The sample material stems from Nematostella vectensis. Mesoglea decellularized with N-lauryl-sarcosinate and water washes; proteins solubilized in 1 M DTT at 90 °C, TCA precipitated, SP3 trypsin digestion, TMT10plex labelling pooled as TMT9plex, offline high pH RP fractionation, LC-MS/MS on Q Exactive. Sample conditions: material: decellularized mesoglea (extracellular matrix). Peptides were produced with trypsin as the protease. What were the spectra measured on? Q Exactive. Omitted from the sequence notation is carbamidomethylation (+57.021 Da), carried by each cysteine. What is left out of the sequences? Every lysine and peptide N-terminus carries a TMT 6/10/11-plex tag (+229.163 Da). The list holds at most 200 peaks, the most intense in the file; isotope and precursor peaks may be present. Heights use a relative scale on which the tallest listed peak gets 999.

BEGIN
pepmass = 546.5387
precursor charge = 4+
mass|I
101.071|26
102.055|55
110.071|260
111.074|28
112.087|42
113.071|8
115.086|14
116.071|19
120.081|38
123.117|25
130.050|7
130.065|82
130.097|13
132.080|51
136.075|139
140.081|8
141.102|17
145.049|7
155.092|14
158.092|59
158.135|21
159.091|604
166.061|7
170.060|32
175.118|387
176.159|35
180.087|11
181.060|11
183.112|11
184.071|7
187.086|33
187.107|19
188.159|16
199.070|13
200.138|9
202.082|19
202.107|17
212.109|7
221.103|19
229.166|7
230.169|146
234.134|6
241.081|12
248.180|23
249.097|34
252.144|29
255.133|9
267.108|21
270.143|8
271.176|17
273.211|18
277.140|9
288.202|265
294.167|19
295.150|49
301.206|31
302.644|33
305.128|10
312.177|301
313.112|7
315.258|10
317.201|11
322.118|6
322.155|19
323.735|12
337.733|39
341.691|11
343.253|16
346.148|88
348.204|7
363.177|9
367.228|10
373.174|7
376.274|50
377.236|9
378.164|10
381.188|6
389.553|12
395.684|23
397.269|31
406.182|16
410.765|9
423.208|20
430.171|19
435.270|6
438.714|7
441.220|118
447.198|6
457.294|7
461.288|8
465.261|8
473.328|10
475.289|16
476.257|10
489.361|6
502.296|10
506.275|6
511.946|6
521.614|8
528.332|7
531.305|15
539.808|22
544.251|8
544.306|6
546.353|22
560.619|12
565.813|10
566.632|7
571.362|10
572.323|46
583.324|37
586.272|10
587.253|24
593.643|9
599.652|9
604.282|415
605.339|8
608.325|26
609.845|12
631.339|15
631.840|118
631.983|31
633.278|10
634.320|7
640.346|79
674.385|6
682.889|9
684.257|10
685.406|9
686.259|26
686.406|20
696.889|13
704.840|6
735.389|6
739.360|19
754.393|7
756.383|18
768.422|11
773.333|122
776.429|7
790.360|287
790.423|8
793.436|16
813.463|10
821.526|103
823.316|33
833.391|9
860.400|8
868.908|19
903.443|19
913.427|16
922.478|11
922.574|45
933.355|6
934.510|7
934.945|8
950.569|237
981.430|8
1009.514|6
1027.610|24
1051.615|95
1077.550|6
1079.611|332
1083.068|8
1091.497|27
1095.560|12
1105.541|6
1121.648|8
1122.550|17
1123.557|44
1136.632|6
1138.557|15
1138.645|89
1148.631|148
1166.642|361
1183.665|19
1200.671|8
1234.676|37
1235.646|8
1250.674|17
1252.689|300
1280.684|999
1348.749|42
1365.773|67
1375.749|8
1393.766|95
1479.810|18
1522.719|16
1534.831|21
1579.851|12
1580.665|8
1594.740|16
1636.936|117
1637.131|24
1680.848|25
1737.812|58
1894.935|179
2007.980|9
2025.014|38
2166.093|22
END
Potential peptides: {"SKFEESNIWYEHR": "99%"}
Mods: only the fixed ones
Formula: C94[13C]8H149N23[15N]2O28
Calculated mass: 2182.1213 Da
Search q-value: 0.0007
Protein: Isocitrate dehydrogenase [NADP] (NEMVEDRAFT_v1g185113, A7S378)
Neutral mass: 2182.126 Da
Order not shown by the fragments: none
Matched peaks: {"1280.684": "b7", "159.091": "immonium W", "604.282": "y4", "175.118": "y1", "1166.642": "b6", "1079.611": "b5", "312.177": "y2", "1252.689": "a7", "790.360": "y5", "110.071": "immonium H", "950.569": "b4", "1148.631": "b6-H2O", "230.169": "whole tag", "136.075": "immonium Y", "773.333": "y5-NH3", "441.220": "y3", "631.840": "b7-H2O^2", "821.526": "b3", "1393.766": "b8", "1051.615": "a5", "1138.645": "a6", "1365.773": "a8", "158.092": "y1-NH3", "102.055": "immonium E", "295.150": "y2-NH3", "922.574": "a4", "112.087": "immonium R-NH3", "337.733": "b2^2", "120.081": "immonium F", "249.097": "int EH-H2O", "302.644": "y4^2", "111.074": "immonium H M+1", "587.253": "y4-NH3", "395.684": "y5^2", "267.108": "int EH", "423.208": "y3-H2O", "430.171": "int YEH", "294.167": "y2-H2O", "202.082": "int SN", "903.443": "y6", "531.305": "b5-H2O^2", "1579.851": "b9", "317.201": "b1", "586.272": "y4-H2O", "790.423": "b9^2", "1375.749": "b8-H2O", "544.251": "y8-NH3^2", "212.109": "y3-H2O^2", "184.071": "int SN-H2O"}